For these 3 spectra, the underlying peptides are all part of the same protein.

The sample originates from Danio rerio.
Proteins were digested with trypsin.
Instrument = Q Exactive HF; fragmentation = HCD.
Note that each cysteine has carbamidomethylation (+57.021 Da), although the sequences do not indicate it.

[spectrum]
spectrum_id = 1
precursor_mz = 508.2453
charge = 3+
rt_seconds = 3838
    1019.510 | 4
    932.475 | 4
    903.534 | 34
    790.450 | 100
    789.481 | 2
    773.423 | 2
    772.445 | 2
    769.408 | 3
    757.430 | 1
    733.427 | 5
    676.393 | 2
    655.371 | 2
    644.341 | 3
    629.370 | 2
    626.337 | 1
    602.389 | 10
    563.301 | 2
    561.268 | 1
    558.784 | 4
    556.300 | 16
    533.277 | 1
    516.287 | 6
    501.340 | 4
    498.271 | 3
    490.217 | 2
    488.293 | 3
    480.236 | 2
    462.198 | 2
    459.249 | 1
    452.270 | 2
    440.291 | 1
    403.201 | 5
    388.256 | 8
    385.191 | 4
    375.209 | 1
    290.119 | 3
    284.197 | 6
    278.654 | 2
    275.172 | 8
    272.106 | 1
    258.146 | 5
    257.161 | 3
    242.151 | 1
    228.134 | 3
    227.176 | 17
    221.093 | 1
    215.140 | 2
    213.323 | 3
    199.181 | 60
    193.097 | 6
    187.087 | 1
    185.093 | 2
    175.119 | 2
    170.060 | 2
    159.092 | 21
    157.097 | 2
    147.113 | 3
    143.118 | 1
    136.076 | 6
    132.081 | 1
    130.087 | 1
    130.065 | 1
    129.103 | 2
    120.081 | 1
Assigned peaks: 120.081 is Imm-F, 136.076 is Imm-Y, 159.092 is Imm-W, 175.119 is y1, 193.097 is a2, 221.093 is b2, 278.654 is y4²⁺, 459.249 is y3, 556.300 is y4, 558.784 is y9²⁺, 655.371 is y5, 769.408 is y6, 932.475 is y7, 1019.510 is y8
Assignment: GYWPSYNVPFHR - secure, 99%

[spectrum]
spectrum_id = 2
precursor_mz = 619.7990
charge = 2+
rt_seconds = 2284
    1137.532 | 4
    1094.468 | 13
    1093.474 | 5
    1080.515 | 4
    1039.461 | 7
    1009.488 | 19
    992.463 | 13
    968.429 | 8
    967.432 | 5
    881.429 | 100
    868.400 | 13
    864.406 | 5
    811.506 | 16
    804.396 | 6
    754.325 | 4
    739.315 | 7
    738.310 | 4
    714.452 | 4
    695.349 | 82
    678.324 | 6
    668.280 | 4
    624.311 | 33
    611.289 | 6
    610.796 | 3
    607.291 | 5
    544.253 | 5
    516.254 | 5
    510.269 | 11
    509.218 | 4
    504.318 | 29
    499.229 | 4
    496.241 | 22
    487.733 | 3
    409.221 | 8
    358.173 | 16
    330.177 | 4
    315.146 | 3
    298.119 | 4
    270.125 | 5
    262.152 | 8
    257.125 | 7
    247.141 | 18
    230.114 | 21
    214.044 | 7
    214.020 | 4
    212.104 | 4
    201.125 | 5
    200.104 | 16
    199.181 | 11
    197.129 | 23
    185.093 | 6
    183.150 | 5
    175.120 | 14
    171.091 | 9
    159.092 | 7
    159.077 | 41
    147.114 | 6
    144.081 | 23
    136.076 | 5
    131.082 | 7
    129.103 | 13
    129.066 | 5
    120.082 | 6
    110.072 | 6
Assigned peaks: 120.082 is Imm-F, 129.066 is int GA, 131.082 is a2, 159.077 is b2, 159.092 is Imm-W, 175.120 is y1, 200.104 is int AQ, 212.104 is b3-H2O, 230.114 is b3, 257.125 is int GAQ, 262.152 is y2, 315.146 is int QW, 330.177 is a4, 358.173 is b4, 409.221 is y3, 496.241 is y8-H2O²⁺, 510.269 is y4, 516.254 is a5, 544.253 is b5, 607.291 is y5-NH3, 610.796 is p-H2O²⁺, 611.289 is p-NH3²⁺, 624.311 is y5, 678.324 is y6-NH3, 695.349 is y6, 864.406 is y7-NH3, 881.429 is y7, 992.463 is y8-NH3, 1009.488 is y8
Assignment: TGAQWANTFSR - secure, 99%

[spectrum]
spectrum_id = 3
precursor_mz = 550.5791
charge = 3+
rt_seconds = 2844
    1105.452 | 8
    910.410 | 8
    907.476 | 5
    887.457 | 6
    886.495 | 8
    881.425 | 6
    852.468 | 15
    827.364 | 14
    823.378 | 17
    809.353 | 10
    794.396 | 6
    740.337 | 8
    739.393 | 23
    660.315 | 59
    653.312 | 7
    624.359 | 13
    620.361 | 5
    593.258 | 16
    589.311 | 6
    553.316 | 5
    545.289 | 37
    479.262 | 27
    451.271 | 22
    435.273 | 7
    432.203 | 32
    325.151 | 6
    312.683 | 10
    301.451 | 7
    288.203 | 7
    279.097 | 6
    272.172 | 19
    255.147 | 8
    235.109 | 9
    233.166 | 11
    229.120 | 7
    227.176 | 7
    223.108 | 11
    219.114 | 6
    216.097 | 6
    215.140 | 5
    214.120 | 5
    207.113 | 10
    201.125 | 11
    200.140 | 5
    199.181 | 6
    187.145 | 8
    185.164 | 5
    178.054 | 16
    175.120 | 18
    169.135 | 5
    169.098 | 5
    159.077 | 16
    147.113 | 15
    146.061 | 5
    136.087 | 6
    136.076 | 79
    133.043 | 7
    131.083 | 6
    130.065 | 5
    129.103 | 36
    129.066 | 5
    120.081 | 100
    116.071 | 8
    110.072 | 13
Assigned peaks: 120.081 is Imm-F, 133.043 is Imm-C(cam), 136.076 is Imm-Y, 175.120 is y1, 201.125 is int DL-CO, 207.113 is int FS-CO, 229.120 is int DL, 235.109 is int FS, 255.147 is y2-NH3, 272.172 is y2, 279.097 is int YD, 432.203 is y3, 545.289 is y4, 593.258 is b5, 660.315 is y5, 809.353 is b7-H2O, 823.378 is y6, 827.364 is b7, 910.410 is y7, 1105.452 is b9
Assignment: KYGEDFSYDLCPR - secure, 99%

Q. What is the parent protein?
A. Phospholipase B-like (plbd1a, B3DJ80).

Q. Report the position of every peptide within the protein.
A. TGAQWANTFSR (318-328), GYWPSYNVPFHR (379-390), KYGEDFSYDLCPR (404-416).

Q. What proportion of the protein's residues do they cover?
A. The protein has 535 residues and they cover 36 of them (7%).